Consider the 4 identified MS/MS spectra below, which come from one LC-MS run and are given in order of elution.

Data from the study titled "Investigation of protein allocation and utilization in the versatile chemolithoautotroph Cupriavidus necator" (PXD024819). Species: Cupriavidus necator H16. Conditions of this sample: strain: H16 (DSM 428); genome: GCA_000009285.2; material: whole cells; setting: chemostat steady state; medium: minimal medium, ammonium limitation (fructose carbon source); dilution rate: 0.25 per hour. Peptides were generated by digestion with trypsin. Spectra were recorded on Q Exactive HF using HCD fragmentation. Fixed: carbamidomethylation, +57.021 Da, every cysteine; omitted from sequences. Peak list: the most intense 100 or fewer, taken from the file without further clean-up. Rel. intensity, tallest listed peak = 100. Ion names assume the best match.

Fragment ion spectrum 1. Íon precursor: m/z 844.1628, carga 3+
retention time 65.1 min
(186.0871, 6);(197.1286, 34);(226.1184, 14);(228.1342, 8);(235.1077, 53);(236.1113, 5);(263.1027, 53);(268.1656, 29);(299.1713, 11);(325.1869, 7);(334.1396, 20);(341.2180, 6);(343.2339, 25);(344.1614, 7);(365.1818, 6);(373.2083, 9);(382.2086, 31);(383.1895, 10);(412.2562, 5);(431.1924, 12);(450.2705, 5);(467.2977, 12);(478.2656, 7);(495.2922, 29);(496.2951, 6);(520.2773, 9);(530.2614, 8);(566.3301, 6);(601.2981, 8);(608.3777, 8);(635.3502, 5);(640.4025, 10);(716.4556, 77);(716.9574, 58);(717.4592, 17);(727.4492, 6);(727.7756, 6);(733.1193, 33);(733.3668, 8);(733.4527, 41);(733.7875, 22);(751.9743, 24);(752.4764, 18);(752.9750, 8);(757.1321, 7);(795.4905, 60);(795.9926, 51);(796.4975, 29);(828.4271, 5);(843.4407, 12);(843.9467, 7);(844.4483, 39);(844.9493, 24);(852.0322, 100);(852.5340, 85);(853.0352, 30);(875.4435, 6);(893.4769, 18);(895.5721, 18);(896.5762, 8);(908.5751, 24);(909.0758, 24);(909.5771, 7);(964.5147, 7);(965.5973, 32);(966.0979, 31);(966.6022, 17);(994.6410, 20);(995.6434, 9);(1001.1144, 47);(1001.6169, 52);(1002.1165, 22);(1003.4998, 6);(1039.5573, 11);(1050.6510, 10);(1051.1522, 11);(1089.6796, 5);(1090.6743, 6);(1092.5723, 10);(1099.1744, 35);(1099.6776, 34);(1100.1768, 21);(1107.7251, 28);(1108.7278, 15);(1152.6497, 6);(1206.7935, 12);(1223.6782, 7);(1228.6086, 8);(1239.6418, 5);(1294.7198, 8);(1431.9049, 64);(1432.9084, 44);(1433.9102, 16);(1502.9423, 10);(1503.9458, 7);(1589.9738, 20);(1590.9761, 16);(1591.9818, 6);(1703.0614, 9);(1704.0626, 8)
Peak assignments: [(343.2339, "y3 +PVK"), (640.4025, "y6 +PSL"), (895.5721, "y8 +VR"), (994.6410, "y9 +V"), (1107.7251, "y10 +L"), (1206.7935, "y11 +V"), (1431.9049, "y13 +PQ"), (716.4556, "y13++"), (1502.9423, "y14 +A"), (751.9743, "y14++"), (1589.9738, "y15 +S"), (795.4905, "y15++"), (1703.0614, "y16 +L"), (852.0322, "y16++"), (908.5751, "y17++ +I"), (965.5973, "y18++ +N"), (1001.1144, "y19++ +A"), (1050.6510, "y20++ +V"), (1099.1744, "y21++ +P"), (733.1193, "y21+++"), (263.1027, "b2 +DF"), (334.1396, "b3 +A"), (431.1924, "b4 +P"), (530.2614, "b5 +V"), (601.2981, "b6 +A"), (828.4271, "b8 +NI"), (235.1077, "a2"), (186.0871, "internal AN"), (197.1286, "internal PV"), (226.1184, "internal PQ"), (228.1342, "internal NI"), (268.1656, "internal APV"), (299.1713, "internal ANI"), (325.1869, "internal PQV"), (341.2180, "internal NIL"), (382.2086, "internal PVAN"), (412.2562, "internal ANIL"), (495.2922, "internal PVANI"), (608.3777, "internal PVANIL"), (236.1113, "a2 iso1"), (496.2951, "internal PVANI iso1"), (716.9574, "y13++ iso1"), (717.4592, "y13++ iso2"), (733.4527, "y21+++ iso1"), (733.7875, "y21+++ iso2"), (752.4764, "y14++ iso1"), (752.9750, "y14++ iso2"), (795.9926, "y15++ iso1"), (796.4975, "y15++ iso2"), (852.5340, "y16++ iso1"), (853.0352, "y16++ iso2"), (896.5762, "y8 iso1"), (909.0758, "y17++ iso1"), (909.5771, "y17++ iso2"), (966.0979, "y18++ iso1"), (966.6022, "y18++ iso2"), (995.6434, "y9 iso1"), (1001.6169, "y19++ iso1"), (1002.1165, "y19++ iso2"), (1051.1522, "y20++ iso1"), (1099.6776, "y21++ iso1"), (1100.1768, "y21++ iso2"), (1108.7278, "y10 iso1"), (1432.9084, "y13 iso1"), (1433.9102, "y13 iso2"), (1503.9458, "y14 iso1"), (1590.9761, "y15 iso1"), (1591.9818, "y15 iso2"), (1704.0626, "y16 iso1")]
Proposed peptides:
* DFAPVANILSAPQVLVVRPSLPVK (99%)
Backbone bonds with an ion: 16 of 23
Probably mixed in: LILSGFHEAALAAFGAAPYIFPEK/3 at m/z 845.12, with y3 373.2083, y4 520.2773, y7 893.4769, y8 964.5147, b10 1039.5573, y10 1092.5723, b12 1223.6782, y11 1239.6418, b13 1294.7198

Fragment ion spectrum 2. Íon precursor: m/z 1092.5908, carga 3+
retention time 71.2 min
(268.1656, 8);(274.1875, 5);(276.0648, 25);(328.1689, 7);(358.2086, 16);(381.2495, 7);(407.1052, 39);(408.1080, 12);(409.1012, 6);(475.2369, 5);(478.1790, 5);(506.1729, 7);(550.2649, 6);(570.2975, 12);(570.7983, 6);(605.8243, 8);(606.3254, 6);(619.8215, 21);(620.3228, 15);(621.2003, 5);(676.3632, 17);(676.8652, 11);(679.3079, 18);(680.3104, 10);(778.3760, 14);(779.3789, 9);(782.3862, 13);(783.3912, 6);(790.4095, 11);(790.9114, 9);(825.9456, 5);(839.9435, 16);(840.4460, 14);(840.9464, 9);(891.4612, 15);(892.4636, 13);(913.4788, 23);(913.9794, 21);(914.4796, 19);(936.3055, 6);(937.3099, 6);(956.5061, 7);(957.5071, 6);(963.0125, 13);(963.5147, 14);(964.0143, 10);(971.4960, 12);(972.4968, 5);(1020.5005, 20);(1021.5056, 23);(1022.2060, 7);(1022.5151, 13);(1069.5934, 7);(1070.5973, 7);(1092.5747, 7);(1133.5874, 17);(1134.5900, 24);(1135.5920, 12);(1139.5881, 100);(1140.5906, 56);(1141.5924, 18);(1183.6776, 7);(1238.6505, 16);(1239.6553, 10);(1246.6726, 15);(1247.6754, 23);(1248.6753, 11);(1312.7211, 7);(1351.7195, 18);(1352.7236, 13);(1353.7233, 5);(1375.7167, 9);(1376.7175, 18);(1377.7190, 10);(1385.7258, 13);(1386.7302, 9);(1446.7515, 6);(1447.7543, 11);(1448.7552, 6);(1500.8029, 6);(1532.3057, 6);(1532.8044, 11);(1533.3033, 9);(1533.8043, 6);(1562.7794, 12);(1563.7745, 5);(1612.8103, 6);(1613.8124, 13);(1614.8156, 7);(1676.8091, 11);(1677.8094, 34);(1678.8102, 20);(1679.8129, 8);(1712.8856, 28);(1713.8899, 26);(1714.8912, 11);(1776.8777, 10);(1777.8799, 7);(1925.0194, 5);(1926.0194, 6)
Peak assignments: [(358.2086, "y3 +PNK"), (971.4960, "y10"), (1139.5881, "y12 +PA"), (570.2975, "y12++"), (1238.6505, "y13 +V"), (1385.7258, "y14 +F"), (1712.8856, "y17 +PMV"), (913.4788, "y18++ +L"), (1532.3057, "y30++"), (1446.7515, "y28-NH3++"), (268.1656, "internal PGL"), (328.1689, "internal PMV"), (381.2495, "internal PGLL"), (475.2369, "internal PMVF"), (570.7983, "y12++ iso1"), (913.9794, "y18++ iso1"), (914.4796, "y18++ iso2"), (972.4968, "y10 iso1"), (1140.5906, "y12 iso1"), (1141.5924, "y12 iso2"), (1239.6553, "y13 iso1"), (1386.7302, "y14 iso1"), (1532.8044, "y30++ iso1"), (1533.3033, "y30++ iso2"), (1533.8043, "y30++ iso3"), (1713.8899, "y17 iso1"), (1714.8912, "y17 iso2")]
Proposed peptides:
* IVPGLLM[Oxidation]GALQFGHLPMVFVPAGPMASGLPNK (90%)
Backbone bonds with an ion: 8 of 31

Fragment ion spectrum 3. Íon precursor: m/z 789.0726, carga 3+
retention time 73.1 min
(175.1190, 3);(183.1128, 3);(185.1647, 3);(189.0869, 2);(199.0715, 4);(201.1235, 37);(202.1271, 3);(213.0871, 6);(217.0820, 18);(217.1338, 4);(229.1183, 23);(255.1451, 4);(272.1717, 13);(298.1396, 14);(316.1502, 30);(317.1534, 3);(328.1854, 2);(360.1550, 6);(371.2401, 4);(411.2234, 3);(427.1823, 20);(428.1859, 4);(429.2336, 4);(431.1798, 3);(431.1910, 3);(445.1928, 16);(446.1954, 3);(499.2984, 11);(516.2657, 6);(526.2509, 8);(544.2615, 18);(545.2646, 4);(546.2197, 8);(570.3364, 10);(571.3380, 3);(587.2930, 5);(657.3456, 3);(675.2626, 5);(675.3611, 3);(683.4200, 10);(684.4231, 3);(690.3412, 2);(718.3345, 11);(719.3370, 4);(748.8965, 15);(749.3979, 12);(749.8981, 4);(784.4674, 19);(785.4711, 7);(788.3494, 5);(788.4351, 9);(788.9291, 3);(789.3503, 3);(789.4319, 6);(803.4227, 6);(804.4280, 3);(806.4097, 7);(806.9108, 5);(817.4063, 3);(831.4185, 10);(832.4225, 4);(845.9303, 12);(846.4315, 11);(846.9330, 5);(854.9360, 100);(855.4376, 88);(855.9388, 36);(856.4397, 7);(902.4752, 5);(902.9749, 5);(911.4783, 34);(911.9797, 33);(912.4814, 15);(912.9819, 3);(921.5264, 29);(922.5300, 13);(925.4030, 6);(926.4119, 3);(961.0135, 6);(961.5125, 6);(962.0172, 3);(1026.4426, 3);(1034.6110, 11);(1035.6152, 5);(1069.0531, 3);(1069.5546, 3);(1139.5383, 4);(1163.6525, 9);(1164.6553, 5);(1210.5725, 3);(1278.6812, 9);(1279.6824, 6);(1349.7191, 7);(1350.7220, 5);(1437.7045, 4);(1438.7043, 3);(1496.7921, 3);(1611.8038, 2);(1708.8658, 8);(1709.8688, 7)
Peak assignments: [(175.1190, "y1 +R"), (272.1717, "y2 +P"), (371.2401, "y3 +V"), (499.2984, "y5 +GA"), (570.3364, "y6 +A"), (683.4200, "y7 +L"), (784.4674, "y8 +T"), (921.5264, "y9 +H"), (1034.6110, "y10 +L"), (1163.6525, "y11 +E"), (1278.6812, "y12 +D"), (1349.7191, "y13 +A"), (675.3611, "y13++"), (1496.7921, "y14 +F"), (748.8965, "y14++"), (1611.8038, "y15 +D"), (806.4097, "y15++"), (1708.8658, "y16 +P"), (854.9360, "y16++"), (911.4783, "y17++ +L"), (961.0135, "y18++ +V"), (1069.0531, "y20++ +SE"), (229.1183, "b2 +DL"), (316.1502, "b3 +S"), (445.1928, "b4 +E"), (544.2615, "b5 +V"), (657.3456, "b6 +L"), (255.1451, "y2-NH3"), (845.9303, "y16-H2O++"), (902.4752, "y17-H2O++"), (298.1396, "b3-H2O"), (427.1823, "b4-H2O"), (526.2509, "b5-H2O"), (201.1235, "a2"), (516.2657, "a5"), (189.0869, "internal SE-CO"), (199.0715, "internal SE-H2O"), (213.0871, "internal PD"), (217.0820, "internal SE"), (360.1550, "internal PDF"), (429.2336, "internal LSEV"), (431.1910, "internal PDFA"), (546.2197, "internal PDFAD"), (675.2626, "internal PDFADE"), (202.1271, "a2 iso1"), (317.1534, "b3 iso1"), (428.1859, "b4-H2O iso1"), (446.1954, "b4 iso1"), (545.2646, "b5 iso1"), (571.3380, "y6 iso1"), (684.4231, "y7 iso1"), (749.3979, "y14++ iso1"), (749.8981, "y14++ iso2"), (785.4711, "y8 iso1"), (806.9108, "y15++ iso1"), (846.4315, "y16-H2O++ iso1"), (846.9330, "y16-H2O++ iso2"), (855.4376, "y16++ iso1"), (855.9388, "y16++ iso2"), (856.4397, "y16++ iso3"), (902.9749, "y17-H2O++ iso1"), (911.9797, "y17++ iso1"), (912.4814, "y17++ iso2"), (912.9819, "y17++ iso3"), (922.5300, "y9 iso1"), (961.5125, "y18++ iso1"), (962.0172, "y18++ iso2"), (1035.6152, "y10 iso1"), (1069.5546, "y20++ iso1"), (1164.6553, "y11 iso1"), (1279.6824, "y12 iso1"), (1350.7220, "y13 iso1"), (1709.8688, "y16 iso1")]
Proposed peptides:
* DLSEVLPDFADELHTLAGAVPR (99%)
Backbone bonds with an ion: 19 of 21

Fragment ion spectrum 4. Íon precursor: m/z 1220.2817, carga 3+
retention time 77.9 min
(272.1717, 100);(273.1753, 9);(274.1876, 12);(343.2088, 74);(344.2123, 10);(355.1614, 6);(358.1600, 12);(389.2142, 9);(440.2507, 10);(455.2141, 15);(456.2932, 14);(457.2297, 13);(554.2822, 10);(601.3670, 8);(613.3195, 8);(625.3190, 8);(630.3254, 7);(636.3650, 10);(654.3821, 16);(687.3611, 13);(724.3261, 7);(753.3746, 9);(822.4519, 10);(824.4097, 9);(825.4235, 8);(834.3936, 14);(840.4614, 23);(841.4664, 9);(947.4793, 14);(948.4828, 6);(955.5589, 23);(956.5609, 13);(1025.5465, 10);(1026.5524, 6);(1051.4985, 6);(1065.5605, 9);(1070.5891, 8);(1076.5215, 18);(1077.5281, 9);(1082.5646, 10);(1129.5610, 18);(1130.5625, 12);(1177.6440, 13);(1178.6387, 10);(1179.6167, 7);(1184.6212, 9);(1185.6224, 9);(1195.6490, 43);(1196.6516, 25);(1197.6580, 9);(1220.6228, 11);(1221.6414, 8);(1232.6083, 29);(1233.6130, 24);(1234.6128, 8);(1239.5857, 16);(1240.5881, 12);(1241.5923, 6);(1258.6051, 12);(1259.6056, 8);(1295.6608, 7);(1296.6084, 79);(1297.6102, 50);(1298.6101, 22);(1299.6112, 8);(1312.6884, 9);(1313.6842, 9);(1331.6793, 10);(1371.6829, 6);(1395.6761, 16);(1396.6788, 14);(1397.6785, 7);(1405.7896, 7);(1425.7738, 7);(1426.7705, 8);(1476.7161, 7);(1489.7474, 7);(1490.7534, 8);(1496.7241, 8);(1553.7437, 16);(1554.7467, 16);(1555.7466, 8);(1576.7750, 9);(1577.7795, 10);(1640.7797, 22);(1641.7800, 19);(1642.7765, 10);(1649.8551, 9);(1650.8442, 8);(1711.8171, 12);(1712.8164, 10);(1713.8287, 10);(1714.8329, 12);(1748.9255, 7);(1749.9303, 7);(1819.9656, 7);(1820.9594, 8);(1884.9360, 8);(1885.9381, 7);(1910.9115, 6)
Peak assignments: [(272.1717, "y2 +PR"), (343.2088, "y3 +A"), (456.2932, "y4 +L"), (687.3611, "y6 +CA"), (834.3936, "y7 +M[Oxidation]"), (947.4793, "y8 +L"), (1076.5215, "y9 +E"), (1239.5857, "y10 +Y"), (1296.6084, "y11 +G"), (1395.6761, "y12 +V"), (1496.7241, "y13 +T"), (1553.7437, "y14 +G"), (1640.7797, "y15 +S"), (1711.8171, "y16 +A"), (1910.9115, "y18 +AQ"), (440.2507, "b5"), (654.3821, "b7 +TL"), (840.4614, "b8 +W"), (1025.5465, "b10 +GQ"), (1082.5646, "b11 +G"), (1195.6490, "b12 +L"), (1405.7896, "b14 +PI"), (1649.8551, "b16 +DE"), (1748.9255, "b17 +V"), (1819.9656, "b18 +A"), (1232.6083, "y11-CH4SO"), (1331.6793, "y12-CH4SO"), (1489.7474, "y14-CH4SO"), (1576.7750, "y15-CH4SO"), (822.4519, "b8-H2O"), (1177.6440, "b12-H2O"), (358.1600, "internal IDE"), (455.2141, "internal PIDE"), (457.2297, "internal IDEV"), (554.2822, "internal PIDEV"), (625.3190, "internal PIDEVA"), (273.1753, "y2 iso1"), (344.2123, "y3 iso1"), (841.4664, "b8 iso1"), (948.4828, "y8 iso1"), (1026.5524, "b10 iso1"), (1077.5281, "y9 iso1"), (1178.6387, "b12-H2O iso1"), (1196.6516, "b12 iso1"), (1197.6580, "b12 iso2"), (1233.6130, "y11-CH4SO iso1"), (1234.6128, "y11-CH4SO iso2"), (1240.5881, "y10 iso1"), (1241.5923, "y10 iso2"), (1297.6102, "y11 iso1"), (1298.6101, "y11 iso2"), (1299.6112, "y11 iso3"), (1396.6788, "y12 iso1"), (1397.6785, "y12 iso2"), (1490.7534, "y14-CH4SO iso1"), (1554.7467, "y14 iso1"), (1555.7466, "y14 iso2"), (1577.7795, "y15-CH4SO iso1"), (1641.7800, "y15 iso1"), (1642.7765, "y15 iso2"), (1712.8164, "y16 iso1"), (1713.8287, "y16 iso2"), (1714.8329, "y16 iso3"), (1749.9303, "b17 iso1"), (1820.9594, "b18 iso1")]
Proposed peptides:
* VGSPVTLWGQGLPIDEVAQASGTVGYELM[Oxidation]CALAPR (99%)
Backbone bonds with an ion: 24 of 34